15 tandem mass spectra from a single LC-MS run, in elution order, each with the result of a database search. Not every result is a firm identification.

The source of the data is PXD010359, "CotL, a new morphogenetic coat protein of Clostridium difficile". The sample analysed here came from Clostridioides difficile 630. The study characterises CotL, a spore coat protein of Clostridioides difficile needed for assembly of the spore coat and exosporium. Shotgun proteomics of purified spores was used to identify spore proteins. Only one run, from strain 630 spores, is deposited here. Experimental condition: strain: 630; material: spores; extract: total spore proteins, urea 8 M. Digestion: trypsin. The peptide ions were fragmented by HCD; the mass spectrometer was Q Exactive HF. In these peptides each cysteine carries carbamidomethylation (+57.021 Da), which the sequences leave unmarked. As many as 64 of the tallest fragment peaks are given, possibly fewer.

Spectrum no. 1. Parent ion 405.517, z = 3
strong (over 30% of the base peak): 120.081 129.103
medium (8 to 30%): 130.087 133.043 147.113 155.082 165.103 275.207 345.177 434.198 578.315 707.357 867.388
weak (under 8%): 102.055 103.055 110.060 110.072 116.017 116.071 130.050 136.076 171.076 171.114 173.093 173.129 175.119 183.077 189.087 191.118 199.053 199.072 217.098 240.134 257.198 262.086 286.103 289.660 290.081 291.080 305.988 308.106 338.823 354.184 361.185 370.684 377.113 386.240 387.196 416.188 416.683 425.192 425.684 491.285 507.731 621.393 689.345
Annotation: {"102.06": "a1", "120.08": "imm(F)", "129.10": "y1-H2O", "130.09": "y1-NH3", "133.04": "imm(C(cam))", "147.11": "y1", "173.09": "a2", "183.08": "b2-H2O", "257.20": "y2-H2O", "262.09": "int CE-CO", "275.21": "y2", "289.66": "y5++", "290.08": "int CE", "308.11": "int FC", "338.82": "y8+++", "345.18": "y6-H2O++", "354.18": "y6++", "377.11": "int CES", "386.24": "y3-H2O", "425.19": "y7-H2O++", "425.68": "y7-NH3++", "434.20": "y7++", "491.29": "y4", "507.73": "y8++", "578.32": "y5", "689.35": "y6-H2O", "707.36": "y6", "867.39": "y7"}
Assignment: EAFCESSEKK, probability 0.99
Intensity explained: 74% | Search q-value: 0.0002 | From protein: Uncharacterized protein (CD630_15810, Q186D6)

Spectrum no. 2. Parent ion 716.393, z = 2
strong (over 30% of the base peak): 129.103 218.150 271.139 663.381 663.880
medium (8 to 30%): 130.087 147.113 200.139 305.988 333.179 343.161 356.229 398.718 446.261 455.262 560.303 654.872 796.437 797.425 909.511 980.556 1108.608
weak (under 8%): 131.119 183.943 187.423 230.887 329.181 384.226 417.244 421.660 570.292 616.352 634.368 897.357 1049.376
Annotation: -
Assignment: unassigned

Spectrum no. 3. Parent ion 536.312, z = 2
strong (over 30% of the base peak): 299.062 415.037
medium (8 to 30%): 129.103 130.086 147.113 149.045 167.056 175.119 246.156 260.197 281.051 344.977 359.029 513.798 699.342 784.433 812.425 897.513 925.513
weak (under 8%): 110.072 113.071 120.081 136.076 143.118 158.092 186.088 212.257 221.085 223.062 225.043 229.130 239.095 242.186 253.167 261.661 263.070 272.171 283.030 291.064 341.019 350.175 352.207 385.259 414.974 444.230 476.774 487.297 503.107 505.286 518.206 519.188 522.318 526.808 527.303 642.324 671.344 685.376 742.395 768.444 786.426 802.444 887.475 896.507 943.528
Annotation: {"129.10": "y1-H2O", "130.09": "y1-NH3", "147.11": "y1", "242.19": "y2-H2O", "253.17": "b2-NH3", "260.20": "y2", "350.18": "b6++", "527.30": "precursor-H2O++", "642.32": "b5", "671.34": "a6", "699.34": "b6", "784.43": "a7", "812.43": "b7", "897.51": "a8", "925.51": "b8"}
Assignment: IRDEQGLLK, probability 0.85
Intensity explained: 31% | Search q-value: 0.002 | From protein: Class III stress response-related ATPase, AAA+ superfamily (clpC, Q18CA9)

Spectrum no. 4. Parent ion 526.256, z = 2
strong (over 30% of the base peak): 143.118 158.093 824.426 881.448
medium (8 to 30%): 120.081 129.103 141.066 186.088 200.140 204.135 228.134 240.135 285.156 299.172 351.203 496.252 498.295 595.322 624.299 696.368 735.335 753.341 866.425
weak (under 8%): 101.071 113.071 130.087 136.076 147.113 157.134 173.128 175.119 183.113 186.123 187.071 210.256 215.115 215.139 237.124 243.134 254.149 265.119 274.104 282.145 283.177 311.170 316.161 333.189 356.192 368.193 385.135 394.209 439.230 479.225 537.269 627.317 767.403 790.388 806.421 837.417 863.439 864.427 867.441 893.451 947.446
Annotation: {"120.08": "imm(F)", "129.10": "y1-H2O", "130.09": "y1-NH3", "147.11": "y1", "158.09": "a2", "186.09": "b2", "285.16": "b3", "866.43": "y8"}
Assignment: NAVEASFADK, probability 0.45

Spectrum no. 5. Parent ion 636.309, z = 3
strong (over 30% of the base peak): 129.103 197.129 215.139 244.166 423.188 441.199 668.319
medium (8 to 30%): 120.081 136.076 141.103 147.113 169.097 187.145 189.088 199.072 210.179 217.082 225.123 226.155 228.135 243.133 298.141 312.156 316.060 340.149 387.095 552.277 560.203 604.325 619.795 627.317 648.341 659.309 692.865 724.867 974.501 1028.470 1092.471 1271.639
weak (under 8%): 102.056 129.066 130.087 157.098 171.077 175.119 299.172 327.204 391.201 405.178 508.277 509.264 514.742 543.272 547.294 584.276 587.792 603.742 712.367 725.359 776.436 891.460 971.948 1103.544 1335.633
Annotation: {"102.06": "a1", "129.10": "y1-H2O", "130.09": "y1-NH3", "141.10": "int PA-CO", "147.11": "y1", "157.10": "int GV", "169.10": "int PA", "189.09": "int DT-CO", "199.07": "int DT-H2O", "215.14": "a2", "217.08": "int DT", "225.12": "b2-H2O", "226.16": "y2-H2O", "243.13": "b2", "244.17": "y2", "298.14": "int PAE", "327.20": "y3-CH4SO", "340.15": "b3-H2O", "391.20": "y3", "441.20": "b4-H2O", "547.29": "y5", "552.28": "y10-CH4SO++", "560.20": "int PAEM[+15.9949]D", "584.28": "y10++", "587.79": "y11-CH4SO++", "619.80": "y11++", "648.34": "y6", "659.31": "y12-H2O++", "668.32": "y12++", "692.87": "y13-CH4SO++", "724.87": "y13++", "776.44": "y7", "891.46": "y8", "974.50": "y9-CH4SO", "1103.54": "y10-CH4SO", "1271.64": "y12-CH4SO", "1335.63": "y12"}
Assignment: ELDTLPAEM[+15.9949]DKTGVM[+15.9949]PK, probability 0.99
Intensity explained: 67% | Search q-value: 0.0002 | From protein: Acyl-CoA dehydrogenase, short-chain specific (acdB, Q188I5)

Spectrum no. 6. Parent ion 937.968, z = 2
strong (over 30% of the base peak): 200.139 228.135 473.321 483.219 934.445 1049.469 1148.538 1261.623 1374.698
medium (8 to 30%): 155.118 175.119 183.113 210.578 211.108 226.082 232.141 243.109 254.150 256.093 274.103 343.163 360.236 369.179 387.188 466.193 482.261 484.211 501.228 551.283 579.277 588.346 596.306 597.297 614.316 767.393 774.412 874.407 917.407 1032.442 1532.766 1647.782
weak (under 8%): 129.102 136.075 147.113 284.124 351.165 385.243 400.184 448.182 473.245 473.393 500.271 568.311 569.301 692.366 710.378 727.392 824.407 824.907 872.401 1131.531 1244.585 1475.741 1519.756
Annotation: -
Assignment: no peptide assigned

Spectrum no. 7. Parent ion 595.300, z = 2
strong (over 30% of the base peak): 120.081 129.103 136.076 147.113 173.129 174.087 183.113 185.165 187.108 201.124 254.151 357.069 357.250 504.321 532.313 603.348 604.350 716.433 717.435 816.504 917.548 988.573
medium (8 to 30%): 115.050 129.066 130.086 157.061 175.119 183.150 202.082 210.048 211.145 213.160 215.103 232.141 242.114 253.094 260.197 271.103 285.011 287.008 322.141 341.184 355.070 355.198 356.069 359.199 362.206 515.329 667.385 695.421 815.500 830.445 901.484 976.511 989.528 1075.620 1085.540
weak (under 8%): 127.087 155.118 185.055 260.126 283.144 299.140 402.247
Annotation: {"120.08": "imm(F)", "129.10": "y1-H2O", "130.09": "y1-NH3", "136.08": "imm(Y)", "147.11": "y1", "174.09": "a2", "185.06": "b2-NH3", "202.08": "b2", "260.20": "y2", "271.10": "b3-H2O", "322.14": "int SAY", "357.25": "y3", "504.32": "y4", "667.39": "y5", "830.45": "y6", "901.48": "y7"}
Assignment: NSSAYYFPIK, probability 0.99
Intensity explained: 33% | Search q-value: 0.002 | From protein: histidine kinase (CD630_05200, Q188W9)
Probably mixed in: LSATVIAGLGGTK (2+, m/z 594.35): b2 201.12, y4 362.21, y6 532.31, y7 603.35, y8 716.43, y9 815.50

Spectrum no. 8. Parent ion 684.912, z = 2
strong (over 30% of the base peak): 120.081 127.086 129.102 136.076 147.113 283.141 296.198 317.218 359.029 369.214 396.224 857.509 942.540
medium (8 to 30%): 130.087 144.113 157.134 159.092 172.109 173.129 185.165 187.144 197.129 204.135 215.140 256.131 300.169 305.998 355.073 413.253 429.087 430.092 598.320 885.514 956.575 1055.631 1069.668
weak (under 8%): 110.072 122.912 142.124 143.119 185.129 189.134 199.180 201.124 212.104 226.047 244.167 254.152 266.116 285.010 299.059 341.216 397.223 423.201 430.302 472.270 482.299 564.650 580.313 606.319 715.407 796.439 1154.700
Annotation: {"129.10": "y1-H2O", "130.09": "y1-NH3", "147.11": "y1", "187.14": "a2", "197.13": "b2-H2O", "215.14": "b2", "296.20": "b3-H2O", "341.22": "int LGGI", "715.41": "y6", "885.51": "y8", "942.54": "y9", "1055.63": "y10", "1154.70": "y11"}
Assignment: LTVLGGINQNVIK, probability 0.90
Intensity explained: 25% | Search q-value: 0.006 | From protein: Cell wall binding protein cwp9 (cwp9, Q183N5)

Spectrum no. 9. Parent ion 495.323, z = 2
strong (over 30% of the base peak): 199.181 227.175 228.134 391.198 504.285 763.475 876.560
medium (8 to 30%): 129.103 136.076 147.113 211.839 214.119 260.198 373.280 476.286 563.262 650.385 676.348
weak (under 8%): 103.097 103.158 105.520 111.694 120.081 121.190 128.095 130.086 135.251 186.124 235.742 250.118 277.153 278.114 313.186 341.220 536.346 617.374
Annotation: {"129.10": "y1-H2O", "130.09": "y1-NH3", "136.08": "imm(Y)", "147.11": "y1", "199.18": "a2", "227.18": "b2", "228.13": "int IN", "250.12": "int NY-CO", "260.20": "y2", "278.11": "int NY", "341.22": "int LIN", "373.28": "y3", "391.20": "int INY", "504.29": "int LINY", "536.35": "y4", "617.37": "b5", "650.39": "y5", "763.48": "y6", "876.56": "y7"}
Assignment: ILINYILK, probability 0.99
Intensity explained: 81% | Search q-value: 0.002 | From protein: Uncharacterized protein (CD630_17910, Q187A3)

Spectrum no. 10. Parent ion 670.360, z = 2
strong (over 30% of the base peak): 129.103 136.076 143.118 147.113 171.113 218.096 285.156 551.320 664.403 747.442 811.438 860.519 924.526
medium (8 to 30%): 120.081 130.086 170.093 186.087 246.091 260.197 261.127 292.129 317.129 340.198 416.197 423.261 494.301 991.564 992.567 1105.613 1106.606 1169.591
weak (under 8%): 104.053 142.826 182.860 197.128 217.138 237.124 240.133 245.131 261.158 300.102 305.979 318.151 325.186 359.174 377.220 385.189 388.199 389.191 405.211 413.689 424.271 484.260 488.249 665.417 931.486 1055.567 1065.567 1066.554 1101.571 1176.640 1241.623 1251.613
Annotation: {"104.05": "imm(M)", "129.10": "y1-H2O", "130.09": "y1-NH3", "136.08": "imm(Y)", "143.12": "a2", "147.11": "y1", "171.11": "b2", "186.09": "int AN", "217.14": "int MI-CO", "218.10": "int NM-CO", "245.13": "int MI", "246.09": "int NM", "260.20": "y2", "261.13": "int IM[+15.9949]", "285.16": "b3", "292.13": "int GAY", "317.13": "int ANM", "318.15": "int M[+15.9949]LG", "359.17": "int NMI", "388.20": "a4", "405.21": "int LGAY", "416.20": "b4", "423.26": "y3", "494.30": "y4", "551.32": "y5", "664.40": "y6", "747.44": "y7-CH4SO", "811.44": "y7", "924.53": "y8", "991.56": "y9-CH4SO", "992.57": "y9-CH4SO iso1", "1055.57": "y9", "1105.61": "y10-CH4SO", "1176.64": "y11-CH4SO"}
Assignment: VANMIM[+15.9949]LGAYLK, probability 0.99
Intensity explained: 79% | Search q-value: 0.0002 | From protein: Ferredoxin/flavodoxin oxidoreductase,gamma subunit (CD630_01180, Q18CK6)

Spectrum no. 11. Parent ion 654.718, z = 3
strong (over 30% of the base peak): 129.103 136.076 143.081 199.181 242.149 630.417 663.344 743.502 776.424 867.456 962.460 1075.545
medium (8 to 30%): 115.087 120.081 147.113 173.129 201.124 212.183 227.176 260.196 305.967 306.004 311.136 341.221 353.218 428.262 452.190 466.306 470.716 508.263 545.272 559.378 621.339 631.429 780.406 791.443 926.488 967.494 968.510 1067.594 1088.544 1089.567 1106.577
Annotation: {"129.10": "y1-H2O", "147.11": "y1", "199.18": "a2", "227.18": "b2", "260.20": "y2", "452.19": "int GEHQ", "545.27": "b10-NH3++", "559.38": "y5", "630.42": "y6", "743.50": "y7", "791.44": "b7", "1088.54": "b10-H2O"}
Assignment: LIGEHQINNSILAISVIK, probability 0.90
Intensity explained: 33% | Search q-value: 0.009 | From protein: Dihydrofolate synthase/folylpolyglutamate synthase (folC, Q17ZZ4)

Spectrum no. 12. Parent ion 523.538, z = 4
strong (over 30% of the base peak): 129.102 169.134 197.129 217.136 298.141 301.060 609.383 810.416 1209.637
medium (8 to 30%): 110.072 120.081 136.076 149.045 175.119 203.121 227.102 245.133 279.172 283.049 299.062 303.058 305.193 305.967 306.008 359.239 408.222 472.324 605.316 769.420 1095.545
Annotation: {"110.07": "imm(H)", "175.12": "y1", "217.14": "a2", "245.13": "b2", "298.14": "int PEA", "305.19": "y5++", "359.24": "y3", "472.32": "y4", "605.32": "y10++", "609.38": "y5", "769.42": "b7", "810.42": "b14++", "1209.64": "y10"}
Assignment: IMVKPEAINDEEIHLLAR, probability 0.90
Intensity explained: 40% | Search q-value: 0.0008 | From protein: Ribonuclease Y (rny, Q18BJ3)

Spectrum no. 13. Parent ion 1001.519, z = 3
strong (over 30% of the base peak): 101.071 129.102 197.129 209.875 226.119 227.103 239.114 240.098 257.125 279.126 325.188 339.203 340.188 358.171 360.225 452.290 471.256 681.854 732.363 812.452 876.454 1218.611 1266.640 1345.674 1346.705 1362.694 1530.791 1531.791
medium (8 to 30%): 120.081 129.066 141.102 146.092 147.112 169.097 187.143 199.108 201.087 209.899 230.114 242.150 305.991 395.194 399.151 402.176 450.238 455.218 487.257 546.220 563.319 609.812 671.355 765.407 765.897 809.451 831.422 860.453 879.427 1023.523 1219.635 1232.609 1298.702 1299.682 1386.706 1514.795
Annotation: {"101.07": "imm(Q)", "120.08": "imm(F)", "129.10": "y1-H2O", "147.11": "y1", "187.14": "a2", "197.13": "b2-H2O", "325.19": "b3-H2O", "339.20": "int PQI", "340.19": "int PEL", "358.17": "int TQQ", "395.19": "int PAPE", "452.29": "int PQII", "471.26": "b4", "487.26": "int PELF", "681.85": "y11++", "765.90": "y13++", "809.45": "b7", "812.45": "y7-CH4SO", "831.42": "y14++", "876.45": "y7", "879.43": "y16-H2O++", "1023.52": "y8", "1266.64": "y23++", "1298.70": "y11-CH4SO", "1345.67": "y11-NH3", "1362.69": "y11", "1530.79": "y13", "1531.79": "y13 iso1"}
Assignment: LTQQPQIISFAGGMPAPELFPVEEM[+15.9949]KK, probability 0.90
Intensity explained: 52% | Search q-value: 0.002 | From protein: Aminotransferase (CD630_36640, Q181R8)

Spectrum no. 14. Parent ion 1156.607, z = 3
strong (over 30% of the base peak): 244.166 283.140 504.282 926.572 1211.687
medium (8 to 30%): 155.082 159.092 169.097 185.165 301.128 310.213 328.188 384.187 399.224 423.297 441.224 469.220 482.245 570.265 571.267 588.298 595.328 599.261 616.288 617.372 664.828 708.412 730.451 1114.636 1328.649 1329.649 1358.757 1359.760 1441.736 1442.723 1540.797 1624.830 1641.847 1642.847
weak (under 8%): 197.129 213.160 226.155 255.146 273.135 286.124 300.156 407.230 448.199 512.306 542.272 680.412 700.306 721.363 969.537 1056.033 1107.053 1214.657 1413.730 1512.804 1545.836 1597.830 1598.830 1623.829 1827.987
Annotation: {"155.08": "int PG", "159.09": "imm(W)", "169.10": "int PA", "185.17": "a2", "197.13": "int PV", "213.16": "b2", "226.16": "y2-H2O", "244.17": "y2", "273.14": "int NW-CO", "283.14": "int PAN", "286.12": "int PGM", "300.16": "int DAL", "301.13": "int NW", "310.21": "int PVI", "328.19": "b3", "384.19": "int TPAN", "399.22": "b4", "407.23": "y3", "423.30": "int PVIL", "448.20": "int NWF", "469.22": "int PANW", "482.25": "int PGMPV", "504.28": "y4", "512.31": "b5", "595.33": "int PGMPVI", "616.29": "int PANWF", "617.37": "y5", "664.83": "b12++", "721.36": "b13++", "730.45": "y6", "926.57": "y8", "1114.64": "y10", "1211.69": "y11", "1328.65": "b12", "1329.65": "b12 iso1", "1358.76": "y12", "1359.76": "y12 iso1", "1413.73": "a13", "1441.74": "b13", "1512.80": "a14", "1540.80": "b14", "1623.83": "b15-H2O", "1624.83": "b15-NH3", "1641.85": "b15", "1642.85": "b15 iso1"}
Assignment: IVDALQTSDRDNIVTPANWFPGMPVILPYPK, probability 0.99
Intensity explained: 81% | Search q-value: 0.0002 | From protein: Peroxiredoxin (cotE, Q18BV5)

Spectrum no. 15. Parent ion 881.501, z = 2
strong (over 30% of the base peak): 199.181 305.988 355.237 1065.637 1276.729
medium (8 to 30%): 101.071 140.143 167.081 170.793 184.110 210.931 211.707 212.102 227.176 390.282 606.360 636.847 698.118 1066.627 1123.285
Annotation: {"101.07": "imm(Q)", "184.11": "int PN-CO", "199.18": "a2", "212.10": "int PN", "227.18": "b2", "355.24": "b3", "606.36": "int PNPLAL", "1065.64": "y9", "1276.73": "y11"}
Assignment: IIQMPNPLALYIFTK, probability 0.90
Intensity explained: 59% | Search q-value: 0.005 | From protein: Aldehyde dehydrogenase (aldH, Q185Z3)